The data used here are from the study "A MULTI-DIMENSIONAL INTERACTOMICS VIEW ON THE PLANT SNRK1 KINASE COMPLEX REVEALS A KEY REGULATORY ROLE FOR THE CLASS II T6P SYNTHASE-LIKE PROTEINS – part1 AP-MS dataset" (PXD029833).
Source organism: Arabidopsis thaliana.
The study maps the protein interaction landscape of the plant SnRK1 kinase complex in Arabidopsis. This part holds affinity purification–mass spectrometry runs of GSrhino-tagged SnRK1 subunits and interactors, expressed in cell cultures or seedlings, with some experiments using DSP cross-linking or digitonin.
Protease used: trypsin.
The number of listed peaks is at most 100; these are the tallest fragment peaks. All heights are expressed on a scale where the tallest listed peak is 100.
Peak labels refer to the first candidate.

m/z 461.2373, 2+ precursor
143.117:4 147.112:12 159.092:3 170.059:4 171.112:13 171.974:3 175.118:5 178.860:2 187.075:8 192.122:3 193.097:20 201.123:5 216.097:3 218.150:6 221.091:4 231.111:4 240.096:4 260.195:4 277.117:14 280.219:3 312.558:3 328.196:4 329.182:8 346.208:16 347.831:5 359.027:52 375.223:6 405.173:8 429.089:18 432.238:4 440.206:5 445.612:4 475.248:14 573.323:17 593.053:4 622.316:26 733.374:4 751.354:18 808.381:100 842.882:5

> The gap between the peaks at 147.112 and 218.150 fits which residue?
It works out to 71.038, which fits alanine (A) (residue mass 71.037).

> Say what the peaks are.
ion	m/z
y7+	808.381
y5+	622.316
y6+	751.354
y3+	346.208
EF internal	277.117
y4+	475.248
b2+	171.112
y1+	147.112
y3-NH3+	329.182
FEQ internal	405.173
y2+	218.150
y2-NH3+	201.123
y3-H2O+	328.196
a2+	143.117

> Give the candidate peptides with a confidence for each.
LGEFEQAK (near certain)

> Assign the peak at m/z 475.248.
The ion y4+ gives the peak at m/z 475.248; it corresponds to the last 4 residues (EQAK), charge 1+.

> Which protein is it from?
Pentatricopeptide repeat-containing protein At4g02820, mitochondrial (At4g02820, Q9SY07), residues 349 to 356; the same sequence is also encoded elsewhere (other genes: 4).

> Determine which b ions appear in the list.
b2.

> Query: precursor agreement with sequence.
Theoretical m/z 461.2374; mass error -0.3 ppm.